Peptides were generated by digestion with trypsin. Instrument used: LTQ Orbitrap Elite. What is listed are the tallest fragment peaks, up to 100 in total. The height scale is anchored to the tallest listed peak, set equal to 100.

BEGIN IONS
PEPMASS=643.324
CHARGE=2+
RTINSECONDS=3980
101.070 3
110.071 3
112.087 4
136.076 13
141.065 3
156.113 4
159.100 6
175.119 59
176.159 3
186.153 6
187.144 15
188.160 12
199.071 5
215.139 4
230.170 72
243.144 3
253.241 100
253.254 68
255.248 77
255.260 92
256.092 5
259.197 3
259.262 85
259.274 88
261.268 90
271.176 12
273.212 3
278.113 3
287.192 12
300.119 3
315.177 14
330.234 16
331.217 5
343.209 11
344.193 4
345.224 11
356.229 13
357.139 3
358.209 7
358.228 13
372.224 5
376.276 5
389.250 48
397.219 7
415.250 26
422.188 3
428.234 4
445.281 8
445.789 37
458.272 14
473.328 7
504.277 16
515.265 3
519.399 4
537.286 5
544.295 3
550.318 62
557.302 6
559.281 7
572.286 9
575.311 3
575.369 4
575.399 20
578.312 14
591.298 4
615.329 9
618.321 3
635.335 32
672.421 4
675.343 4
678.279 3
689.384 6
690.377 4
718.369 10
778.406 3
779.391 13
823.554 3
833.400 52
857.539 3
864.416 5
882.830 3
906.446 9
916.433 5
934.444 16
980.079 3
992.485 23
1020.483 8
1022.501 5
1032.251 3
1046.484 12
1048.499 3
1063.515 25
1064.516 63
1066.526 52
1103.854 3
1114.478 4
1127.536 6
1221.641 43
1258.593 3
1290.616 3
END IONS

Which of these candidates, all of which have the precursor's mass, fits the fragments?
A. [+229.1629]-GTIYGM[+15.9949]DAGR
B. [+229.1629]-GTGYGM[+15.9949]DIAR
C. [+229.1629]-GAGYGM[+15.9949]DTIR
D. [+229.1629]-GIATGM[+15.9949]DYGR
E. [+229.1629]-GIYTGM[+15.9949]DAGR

Option: C; peptide: [+229.1629]-GAGYGM[+15.9949]DTIR.

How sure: 99%
Peaks accounted for: imm R-NH3 112.087 | imm Y 136.076 | y1 175.119 | tag ion 230.170 | a1 259.197 | y2-NH3 271.176 | b1 287.192 | a2 330.234 | b2 358.228 | y3-NH3 372.224 | y3 389.250 | b3 415.250 | y4 504.277 | a4 550.318 | b4 578.312 | b5 635.335 | b6-CH4SO 718.369 | b7-CH4SO 833.400 | y8-CH4SO 864.416 | b8-CH4SO 934.444